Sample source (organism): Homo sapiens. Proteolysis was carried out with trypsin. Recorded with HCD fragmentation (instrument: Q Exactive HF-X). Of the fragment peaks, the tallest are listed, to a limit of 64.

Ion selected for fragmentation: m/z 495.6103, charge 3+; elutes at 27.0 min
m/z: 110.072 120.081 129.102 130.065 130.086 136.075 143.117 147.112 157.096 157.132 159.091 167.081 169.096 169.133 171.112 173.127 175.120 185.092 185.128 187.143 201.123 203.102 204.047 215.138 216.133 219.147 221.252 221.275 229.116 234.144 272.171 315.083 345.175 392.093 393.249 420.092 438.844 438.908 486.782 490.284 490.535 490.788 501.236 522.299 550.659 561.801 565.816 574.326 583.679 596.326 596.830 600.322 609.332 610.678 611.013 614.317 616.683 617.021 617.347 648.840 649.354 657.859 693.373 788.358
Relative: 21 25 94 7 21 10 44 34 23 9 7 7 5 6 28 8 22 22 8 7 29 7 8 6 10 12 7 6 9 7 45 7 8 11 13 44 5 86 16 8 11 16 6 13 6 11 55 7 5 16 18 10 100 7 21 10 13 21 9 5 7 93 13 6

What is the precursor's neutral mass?
1483.809 Da. Working: subtract the proton mass 1.00728 from the m/z, then multiply by 3.

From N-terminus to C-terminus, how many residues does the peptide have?
15 residues.

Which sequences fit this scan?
{"VAPSSAASRPVLSSR": "99%"}

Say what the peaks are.
- 143.12: a2
- 171.11: b2
- 175.12: y1
- 438.91: y13^3
- 486.78: y9^2
- 522.30: y10^2
- 565.82: y11^2
- 600.32: y12-H2O^2
- 609.33: y12^2
- 657.86: y13^2
- 693.37: y14^2